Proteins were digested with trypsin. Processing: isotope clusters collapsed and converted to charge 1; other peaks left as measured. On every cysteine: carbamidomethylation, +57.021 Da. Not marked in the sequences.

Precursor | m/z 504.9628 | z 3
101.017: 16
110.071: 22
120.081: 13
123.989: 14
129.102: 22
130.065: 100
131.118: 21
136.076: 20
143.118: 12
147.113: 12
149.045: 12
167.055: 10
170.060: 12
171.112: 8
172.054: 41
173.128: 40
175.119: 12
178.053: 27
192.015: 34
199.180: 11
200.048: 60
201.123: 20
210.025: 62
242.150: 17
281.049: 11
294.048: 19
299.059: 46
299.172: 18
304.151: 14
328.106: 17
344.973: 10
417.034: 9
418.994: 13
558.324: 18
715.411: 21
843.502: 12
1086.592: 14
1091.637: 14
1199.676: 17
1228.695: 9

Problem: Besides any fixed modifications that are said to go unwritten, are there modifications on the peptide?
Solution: No, nothing to report.

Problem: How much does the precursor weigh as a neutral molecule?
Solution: A neutral mass of 1511.867 Da follows from (m/z − 1.00728) × 3.

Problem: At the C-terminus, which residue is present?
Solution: R, that is, arginine.

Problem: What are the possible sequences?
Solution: SLLLNEKGQLLER, 99%

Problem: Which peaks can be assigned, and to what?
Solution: 173.128: a2, 175.119: y1, 201.123: b2, 715.411: y6, 843.502: y7, 1086.592: y9, 1199.676: y10

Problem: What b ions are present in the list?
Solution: b2.

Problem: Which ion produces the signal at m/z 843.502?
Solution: What appears at m/z 843.502 is y7, namely the last 7 residues (KGQLLER), charge 1+.

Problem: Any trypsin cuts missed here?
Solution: Yes: after K7 (1 in all).